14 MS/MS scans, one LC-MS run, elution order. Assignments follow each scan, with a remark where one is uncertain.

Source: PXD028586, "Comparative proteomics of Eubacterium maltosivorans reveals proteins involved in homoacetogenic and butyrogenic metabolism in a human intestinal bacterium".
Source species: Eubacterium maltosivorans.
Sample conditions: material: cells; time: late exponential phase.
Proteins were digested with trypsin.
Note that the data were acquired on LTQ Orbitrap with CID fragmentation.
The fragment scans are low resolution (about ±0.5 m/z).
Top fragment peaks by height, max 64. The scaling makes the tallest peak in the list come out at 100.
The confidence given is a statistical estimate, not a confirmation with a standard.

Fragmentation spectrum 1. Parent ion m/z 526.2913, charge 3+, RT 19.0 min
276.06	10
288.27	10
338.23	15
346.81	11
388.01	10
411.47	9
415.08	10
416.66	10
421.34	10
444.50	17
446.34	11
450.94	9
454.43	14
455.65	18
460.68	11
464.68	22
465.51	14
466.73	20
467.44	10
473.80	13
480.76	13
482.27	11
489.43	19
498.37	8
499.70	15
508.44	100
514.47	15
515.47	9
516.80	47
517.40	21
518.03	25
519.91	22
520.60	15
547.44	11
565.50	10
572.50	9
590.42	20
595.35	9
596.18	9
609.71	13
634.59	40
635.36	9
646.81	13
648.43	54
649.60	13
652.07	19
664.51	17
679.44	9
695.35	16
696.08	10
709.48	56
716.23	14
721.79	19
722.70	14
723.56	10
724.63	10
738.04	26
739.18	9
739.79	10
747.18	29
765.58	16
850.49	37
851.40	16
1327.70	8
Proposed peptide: TGDLKEGKVTLETGK with an M+1 precursor (confidence 99%)
PTMs: none | Intensity explained: 21% | From protein: Pyruvate kinase (pyk, A0A4P9C721) | Measured neutral mass: 1575.852 Da (M+1 peak)
Marked peaks: y13^2 709.48, y6 648.43, y14^2 738.04, b9^2 464.68, y9^2 466.73, y12^2 652.07, y6 13C 649.60, y5 547.44, b8^2 415.08, y11^2 595.35

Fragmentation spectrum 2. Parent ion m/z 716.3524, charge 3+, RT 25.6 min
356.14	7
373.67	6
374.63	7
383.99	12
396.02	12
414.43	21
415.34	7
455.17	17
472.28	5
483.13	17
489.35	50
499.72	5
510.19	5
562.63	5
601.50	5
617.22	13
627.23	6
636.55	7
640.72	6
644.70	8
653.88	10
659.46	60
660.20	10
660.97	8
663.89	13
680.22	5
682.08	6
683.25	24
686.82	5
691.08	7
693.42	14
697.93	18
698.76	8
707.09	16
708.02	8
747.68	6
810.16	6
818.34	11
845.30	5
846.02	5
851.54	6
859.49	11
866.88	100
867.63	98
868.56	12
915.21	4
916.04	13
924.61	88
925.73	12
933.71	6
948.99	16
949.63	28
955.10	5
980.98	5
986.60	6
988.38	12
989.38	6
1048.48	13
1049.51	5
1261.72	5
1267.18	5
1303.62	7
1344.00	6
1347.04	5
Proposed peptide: VAKDPENMTNLDAC(pam)KAQAR with an M+1 precursor (confidence 99%)
PTMs: propionamide on C14 | Intensity explained: 37% | From protein: 2-methylserine hydroxymethyltransferase (mshmt, A0A4P9CBU7) | Measured neutral mass: 2146.035 Da (M+1 peak)
Marked peaks: y15^2 866.88, y16^2 924.61, y17^3 659.46, y18^3 683.25, b4 414.43, y17^2 988.38, y7 or y14^2 818.34, b4 13C 415.34, y3-H2O 356.14, b15^2 851.54, y11 1261.72

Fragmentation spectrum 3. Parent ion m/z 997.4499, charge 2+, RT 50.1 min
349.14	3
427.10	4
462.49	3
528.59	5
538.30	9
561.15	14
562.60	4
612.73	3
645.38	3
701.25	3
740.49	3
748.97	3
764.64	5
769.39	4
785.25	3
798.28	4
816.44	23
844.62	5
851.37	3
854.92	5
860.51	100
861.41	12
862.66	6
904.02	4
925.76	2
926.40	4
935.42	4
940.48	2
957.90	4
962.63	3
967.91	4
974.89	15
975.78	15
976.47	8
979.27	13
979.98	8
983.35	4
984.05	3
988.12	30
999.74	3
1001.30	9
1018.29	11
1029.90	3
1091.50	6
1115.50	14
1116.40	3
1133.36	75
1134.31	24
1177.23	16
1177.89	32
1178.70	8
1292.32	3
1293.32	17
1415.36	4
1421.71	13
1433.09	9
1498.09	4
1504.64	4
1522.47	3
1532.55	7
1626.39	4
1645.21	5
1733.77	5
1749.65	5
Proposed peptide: KDNLTEDSDDPSDVLC(pam)R with an M+1 precursor (confidence 99%)
PTMs: propionamide on C16 | Intensity explained: 62% | From protein: Uncharacterized protein (CPZ25_005900, A0A2A5T8K4) | Measured neutral mass: 1992.885 Da (M+1 peak)
Marked peaks: y7 860.51, b10 1133.36, y10 1177.89, p-H2O^2 988.12, b10 13C 1134.31, b7 816.44, y8 975.78, b10-H2O 1115.50, y4 561.15, y12 1421.71, y7 13C 861.41, b9 1018.29, b9-NH3 1001.30, y10 13C 1178.70, y13-H2O 1504.64, b7-H2O 798.28, b6 701.25, y3 462.49, y2 349.14

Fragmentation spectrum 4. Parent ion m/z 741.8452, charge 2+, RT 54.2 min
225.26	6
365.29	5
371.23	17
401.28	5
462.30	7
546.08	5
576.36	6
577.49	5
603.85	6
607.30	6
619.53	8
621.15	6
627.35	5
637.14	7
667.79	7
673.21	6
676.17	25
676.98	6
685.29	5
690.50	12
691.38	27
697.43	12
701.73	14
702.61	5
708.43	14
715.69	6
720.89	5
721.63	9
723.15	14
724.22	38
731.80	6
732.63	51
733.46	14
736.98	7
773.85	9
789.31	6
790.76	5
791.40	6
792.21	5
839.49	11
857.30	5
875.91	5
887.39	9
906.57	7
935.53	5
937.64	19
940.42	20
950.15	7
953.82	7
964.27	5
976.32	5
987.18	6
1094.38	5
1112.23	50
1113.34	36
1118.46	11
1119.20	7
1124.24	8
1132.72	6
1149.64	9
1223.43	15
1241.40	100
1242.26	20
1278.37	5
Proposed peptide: LQEN(deam)GTMTEISMK (confidence 98%)
PTMs: deamidation on N4 | Intensity explained: 51% | From protein: Amino acid ABC transporter substrate-binding protein (CPZ25_001720, A0A4P9C3Y4) | Measured neutral mass: 1481.676 Da
Marked peaks: y11 1241.40, p-H2O^2 732.63, y10 1112.23, y10 13C 1113.34, y6-NH3 691.38, y11 13C 1242.26, y8 940.42, b3 371.23, y11-H2O 1223.43, y6 708.43, y7 839.49, b10 1118.46, b2-NH3 225.26, y5 607.30, y3 365.29, y12^2 685.29, b6-NH3 627.35, y10-H2O 1094.38

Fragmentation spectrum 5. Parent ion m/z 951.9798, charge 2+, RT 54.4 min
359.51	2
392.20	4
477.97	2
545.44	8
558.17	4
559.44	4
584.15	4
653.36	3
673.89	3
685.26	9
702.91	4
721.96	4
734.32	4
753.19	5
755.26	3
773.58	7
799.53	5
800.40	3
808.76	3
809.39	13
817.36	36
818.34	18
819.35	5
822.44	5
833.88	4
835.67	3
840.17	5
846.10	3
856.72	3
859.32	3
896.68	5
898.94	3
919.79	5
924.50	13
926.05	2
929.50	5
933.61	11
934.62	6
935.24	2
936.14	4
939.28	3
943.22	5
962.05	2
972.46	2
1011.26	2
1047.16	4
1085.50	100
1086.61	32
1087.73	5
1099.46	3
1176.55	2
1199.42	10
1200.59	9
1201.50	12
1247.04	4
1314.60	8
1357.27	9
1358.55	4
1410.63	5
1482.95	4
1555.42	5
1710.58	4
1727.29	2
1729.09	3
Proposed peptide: MQSNKIDPN(deam)TLDLQER (confidence 55%)
Measured neutral mass: 1901.945 Da
Marked peaks: b7 817.36, b7 13C 818.34, y10 1201.50, b6-NH3 685.26, y4 545.44, y11 1314.60, y6 773.58, b7-H2O 799.53, y14^2 822.44, b12 1358.55, y12^2 721.96, y8-NH3 972.46

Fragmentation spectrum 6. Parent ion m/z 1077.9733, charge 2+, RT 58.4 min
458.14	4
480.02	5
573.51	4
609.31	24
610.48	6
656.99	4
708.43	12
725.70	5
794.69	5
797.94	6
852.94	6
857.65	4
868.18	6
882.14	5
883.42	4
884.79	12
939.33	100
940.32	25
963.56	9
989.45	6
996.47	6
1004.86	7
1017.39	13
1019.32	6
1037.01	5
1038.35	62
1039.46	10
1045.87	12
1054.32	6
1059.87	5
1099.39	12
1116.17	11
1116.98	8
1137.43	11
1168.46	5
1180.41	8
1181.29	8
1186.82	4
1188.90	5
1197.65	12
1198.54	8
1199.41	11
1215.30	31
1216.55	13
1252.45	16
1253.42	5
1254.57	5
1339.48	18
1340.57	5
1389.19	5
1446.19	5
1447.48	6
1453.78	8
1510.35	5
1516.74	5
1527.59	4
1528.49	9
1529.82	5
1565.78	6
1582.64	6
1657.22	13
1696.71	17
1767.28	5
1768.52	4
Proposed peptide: TGDIANENSDVVGC(pam)VEM(ox)GEK with an M+1 precursor (confidence 98%)
PTMs: propionamide on C14 and oxidation on M17 | Intensity explained: 66% | From protein: 3-isopropylmalate dehydrogenase (leuB, A0A4P9C698) | Measured neutral mass: 2153.932 Da (M+1 peak)
Marked peaks: y8 939.33, y9 1038.35, b12 1215.30, y8 13C 940.32, y5 609.31, y12 1339.48, y15 1696.71, y11 1252.45, b10 1017.39, b12-H2O 1197.65, y6 708.43, y16^2 884.79, b11-NH3 1099.39, y10 1137.43, b11 1116.17, y9 13C 1039.46, b15-NH3 1528.49, b11 13C 1116.98, y13 1453.78, y5 13C 610.48, y14 1582.64, y4 480.02, b13-H2O 1254.57, y7 882.14, y12 13C 1340.57, y11 13C 1253.42, b5 458.14, b15-H2O 1527.59

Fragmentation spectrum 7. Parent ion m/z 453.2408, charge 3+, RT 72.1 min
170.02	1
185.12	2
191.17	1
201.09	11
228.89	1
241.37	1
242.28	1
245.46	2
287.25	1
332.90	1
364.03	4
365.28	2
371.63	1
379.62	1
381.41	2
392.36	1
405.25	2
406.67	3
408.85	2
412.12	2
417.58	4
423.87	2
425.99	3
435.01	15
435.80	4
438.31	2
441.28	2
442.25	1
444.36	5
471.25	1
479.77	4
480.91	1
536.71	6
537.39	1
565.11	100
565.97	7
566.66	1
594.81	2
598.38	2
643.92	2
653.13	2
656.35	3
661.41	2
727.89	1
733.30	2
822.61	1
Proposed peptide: no peptide assigned
Measured neutral mass: 1356.701 Da

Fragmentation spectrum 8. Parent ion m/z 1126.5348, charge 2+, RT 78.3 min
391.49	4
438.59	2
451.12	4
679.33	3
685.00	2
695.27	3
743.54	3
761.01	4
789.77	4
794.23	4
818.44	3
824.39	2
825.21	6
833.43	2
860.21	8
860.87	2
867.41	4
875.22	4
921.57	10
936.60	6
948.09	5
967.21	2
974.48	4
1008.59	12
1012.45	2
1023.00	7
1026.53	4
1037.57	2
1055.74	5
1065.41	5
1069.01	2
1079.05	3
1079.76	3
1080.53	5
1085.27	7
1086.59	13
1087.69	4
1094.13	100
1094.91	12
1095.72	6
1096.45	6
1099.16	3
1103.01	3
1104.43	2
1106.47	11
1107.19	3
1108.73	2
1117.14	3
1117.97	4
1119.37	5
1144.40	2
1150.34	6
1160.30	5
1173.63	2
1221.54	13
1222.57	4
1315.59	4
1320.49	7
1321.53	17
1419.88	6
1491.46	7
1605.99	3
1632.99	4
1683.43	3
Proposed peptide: AAM(ox)GADLDAVVAAASKC(pam)NDNTR with an M+1 precursor (confidence 95%)
PTMs: oxidation on M3 and propionamide on C17 | Intensity explained: 15% | From protein: Dihydroxyacetone kinase subunit DhaK (CPZ25_014550, A0A4P9CD33) | Measured neutral mass: 2251.055 Da (M+1 peak)
Marked peaks: y11 1221.54, y8 1008.59, y7 921.57, y13 1419.88, y11 13C 1222.57, b17 1632.99, p-H2O^2 1117.14, y15 1605.99, b8-H2O 743.54, b11-H2O 1012.45

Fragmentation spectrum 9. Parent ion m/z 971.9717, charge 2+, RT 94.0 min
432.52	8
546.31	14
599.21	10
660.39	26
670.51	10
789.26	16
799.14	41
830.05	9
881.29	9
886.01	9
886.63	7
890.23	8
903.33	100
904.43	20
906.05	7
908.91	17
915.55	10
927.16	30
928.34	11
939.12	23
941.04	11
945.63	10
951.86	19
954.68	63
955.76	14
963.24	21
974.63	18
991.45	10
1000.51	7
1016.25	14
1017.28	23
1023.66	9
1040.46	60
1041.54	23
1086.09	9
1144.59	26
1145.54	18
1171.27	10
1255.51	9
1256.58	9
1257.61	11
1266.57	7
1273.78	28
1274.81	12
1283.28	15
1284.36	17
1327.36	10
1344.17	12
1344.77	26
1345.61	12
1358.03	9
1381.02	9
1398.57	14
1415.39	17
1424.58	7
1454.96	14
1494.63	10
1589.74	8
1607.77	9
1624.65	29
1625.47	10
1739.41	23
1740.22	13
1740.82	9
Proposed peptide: N(deam)GIELAAEQINENGGIDGK (confidence 90%)
PTMs: deamidation on N1 | Intensity explained: 51% | From protein: Amino acid-binding protein (CPZ25_019040, A0A4P9CEZ6) | Measured neutral mass: 1941.929 Da
Marked peaks: y9 903.33, b10 1040.46, b8 799.14, b9 927.16, b16 1624.65, y13 1344.77, y7 660.39, y11 1144.59, b10 13C 1041.54, y9 13C 904.43, y11 13C 1145.54, y14 1415.39, y8 789.26, y6 546.31, y10 1016.25, y14-NH3 1398.57, y13 13C 1345.61, b9 13C 928.34, b16 13C 1625.47, b6 599.21, b15-NH3 1494.63, b16-NH3 1607.77, y12-H2O or a12 1255.51, y17^2 886.01, b12-NH3 1266.57

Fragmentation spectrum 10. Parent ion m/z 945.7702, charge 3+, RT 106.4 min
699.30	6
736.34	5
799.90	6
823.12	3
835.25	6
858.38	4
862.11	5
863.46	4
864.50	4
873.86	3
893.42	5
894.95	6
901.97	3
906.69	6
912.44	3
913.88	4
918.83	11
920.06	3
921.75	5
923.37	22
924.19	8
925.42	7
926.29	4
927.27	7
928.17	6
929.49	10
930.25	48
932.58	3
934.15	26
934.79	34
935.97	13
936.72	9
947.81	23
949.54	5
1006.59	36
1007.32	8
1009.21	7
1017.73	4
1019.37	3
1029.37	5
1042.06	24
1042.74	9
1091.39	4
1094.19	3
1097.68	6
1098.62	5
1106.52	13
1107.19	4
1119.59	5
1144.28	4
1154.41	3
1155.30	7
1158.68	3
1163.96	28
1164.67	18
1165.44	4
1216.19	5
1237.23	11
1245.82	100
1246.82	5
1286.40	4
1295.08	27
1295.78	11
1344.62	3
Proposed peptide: MNVYDEANN(deam)LAQALKESNEYQNFK with an M+1 precursor (confidence 60%) or MNVYDEAN(deam)NLAQALKESNEYQNFK with an M+1 precursor (confidence 15%)
Measured neutral mass: 2834.289 Da (M+1 peak)
Marked peaks, assuming the first: y21^2 1245.82, y17^2 1006.59, y20^2 1163.96, y22^2 1295.08, y18^2 1042.06, y19^2 1106.52, y5 699.30, y13^2 799.90, y8 1029.37, y16^2 949.54

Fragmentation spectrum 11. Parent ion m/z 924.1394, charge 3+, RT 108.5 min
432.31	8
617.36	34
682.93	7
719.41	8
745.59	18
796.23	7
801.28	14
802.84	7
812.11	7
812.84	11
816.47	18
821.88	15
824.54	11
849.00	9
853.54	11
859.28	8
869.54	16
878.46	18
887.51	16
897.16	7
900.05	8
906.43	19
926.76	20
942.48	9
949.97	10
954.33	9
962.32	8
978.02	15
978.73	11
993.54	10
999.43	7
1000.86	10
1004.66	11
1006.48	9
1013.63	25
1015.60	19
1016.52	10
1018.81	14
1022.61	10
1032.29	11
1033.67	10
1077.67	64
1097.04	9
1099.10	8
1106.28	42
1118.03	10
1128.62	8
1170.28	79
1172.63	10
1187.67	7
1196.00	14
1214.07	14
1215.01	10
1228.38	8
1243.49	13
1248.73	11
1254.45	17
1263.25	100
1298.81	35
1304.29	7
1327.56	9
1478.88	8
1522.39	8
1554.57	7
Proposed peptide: AGVKPEDVDEVLMGCVLQAAQGQSVAR (confidence 90%)
PTMs: none | Intensity explained: 57% | From protein: Acetyl-CoA acetyltransferase (CPZ25_015195, A0A4V1GMA6) | Measured neutral mass: 2769.396 Da
Marked peaks: b25^2 1263.25, b23^2 1170.28, b21^2 1077.67, b22^2 1106.28, b26^2 1298.81, y6 617.36, b20^2 1013.63, y10 1015.60, b17^2 878.46, y8 816.47, y9-H2O or b17-H2O^2 869.54, y9 887.51, b19^2 978.02, b16^2 821.88, b24^2 1214.07, b20-H2O^2 1004.66, y10 13C 1016.52, b10-H2O 1022.61, b18^2 942.48, b22-H2O^2 1097.04, y11 1128.62, y4 432.31

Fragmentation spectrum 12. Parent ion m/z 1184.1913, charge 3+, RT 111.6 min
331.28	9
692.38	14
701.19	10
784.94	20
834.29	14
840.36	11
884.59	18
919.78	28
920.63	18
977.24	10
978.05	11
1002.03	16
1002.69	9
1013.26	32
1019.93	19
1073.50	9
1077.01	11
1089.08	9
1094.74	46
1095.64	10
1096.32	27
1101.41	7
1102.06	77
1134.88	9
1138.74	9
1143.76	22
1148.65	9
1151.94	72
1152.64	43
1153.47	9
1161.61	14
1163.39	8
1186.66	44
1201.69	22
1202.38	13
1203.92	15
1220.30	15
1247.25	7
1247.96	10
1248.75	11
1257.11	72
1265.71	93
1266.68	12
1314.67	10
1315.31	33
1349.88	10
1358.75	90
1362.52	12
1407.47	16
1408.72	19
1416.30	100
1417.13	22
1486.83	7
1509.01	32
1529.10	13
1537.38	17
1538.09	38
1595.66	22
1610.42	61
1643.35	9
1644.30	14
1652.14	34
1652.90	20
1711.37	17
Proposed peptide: FVGGDGWDSVQVDYADAAQGQYFANHYAADSPK with an M+1 precursor (confidence 98%)
PTMs: none | Intensity explained: 61% | From protein: Amino acid-binding protein (CPZ25_019040, A0A4P9CEZ6) | Measured neutral mass: 3549.552 Da (M+1 peak)
Marked peaks: y26^2 1416.30, y23^2 1265.71, y25^2 1358.75, y31^3 1102.06, y21^2 1151.94, b30^2 1610.42, y20^2 1094.74, y28^2 1538.09, y31^2 1652.14, y24^2 1315.31, y27^2 1509.01, y19^2 1013.26, y17^2 919.78, y22^2 1201.69, y29^2 1595.66, y14^2 784.94, b20^2 1019.93, y16^2 884.59, b8 834.29, y12^2 692.38, b13 1362.52, b7-H2O 701.19, y32^3 1134.88, b11 1148.65, y9 1002.69, y31-H2O^2 1643.35, y3 331.28, y10 1073.50

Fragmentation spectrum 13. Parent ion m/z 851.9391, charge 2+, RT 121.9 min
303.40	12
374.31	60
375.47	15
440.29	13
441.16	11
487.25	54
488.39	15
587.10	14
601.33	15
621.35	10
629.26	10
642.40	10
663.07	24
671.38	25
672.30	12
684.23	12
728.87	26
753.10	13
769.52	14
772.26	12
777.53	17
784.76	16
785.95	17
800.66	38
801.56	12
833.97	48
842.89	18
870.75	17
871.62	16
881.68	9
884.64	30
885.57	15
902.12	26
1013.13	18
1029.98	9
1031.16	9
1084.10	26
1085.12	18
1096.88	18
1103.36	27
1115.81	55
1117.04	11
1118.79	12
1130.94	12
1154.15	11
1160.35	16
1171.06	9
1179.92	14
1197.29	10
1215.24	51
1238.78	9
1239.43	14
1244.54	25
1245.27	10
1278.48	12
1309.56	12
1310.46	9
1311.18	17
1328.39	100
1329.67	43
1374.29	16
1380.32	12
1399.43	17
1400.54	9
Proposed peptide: ETNLESEVEALIAQR with an M+1 precursor (confidence 99%)
PTMs: none | Intensity explained: 40% | From protein: Cysteine--tRNA ligase (cysS, A0A4P9C7G6) | Measured neutral mass: 1701.864 Da (M+1 peak)
Marked peaks: b12 1328.39, y3 374.31, y10 1115.81, y4 487.25, b11 1215.24, y7 800.66, y11 1244.54, y6 671.38, b13 1399.43, y4 13C 488.39, y3 13C 375.47, b5 587.10, b4-H2O 440.29, y7 13C 801.56, y6 13C 672.30, b13 13C 1400.54

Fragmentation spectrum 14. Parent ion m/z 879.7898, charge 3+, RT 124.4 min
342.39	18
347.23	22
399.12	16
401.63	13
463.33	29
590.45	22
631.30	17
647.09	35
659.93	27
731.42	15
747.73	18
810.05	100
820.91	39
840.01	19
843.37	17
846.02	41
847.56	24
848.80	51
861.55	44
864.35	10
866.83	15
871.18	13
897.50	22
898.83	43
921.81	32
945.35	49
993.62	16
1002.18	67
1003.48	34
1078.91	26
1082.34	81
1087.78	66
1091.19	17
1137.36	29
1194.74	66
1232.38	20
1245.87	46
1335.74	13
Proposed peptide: ISDFPAVLAINKAMMEGTLSSLDGR with an M+1 precursor (confidence 90%)
PTMs: none | Intensity explained: 35% | From protein: Uncharacterized protein (CPZ25_000625, A0A4P9C3F6) | Measured neutral mass: 2636.348 Da (M+1 peak)
Marked peaks: b19^2 1002.18, y21^2 1087.78, y8 848.80, b18^2 or y18-H2O^2 945.35, y19^2 1003.48, b4 463.33, y21-H2O^2 1078.91, y3 347.23, y17^2 897.50, y7 747.73, b8 843.37, b6 631.30, b16^2 866.83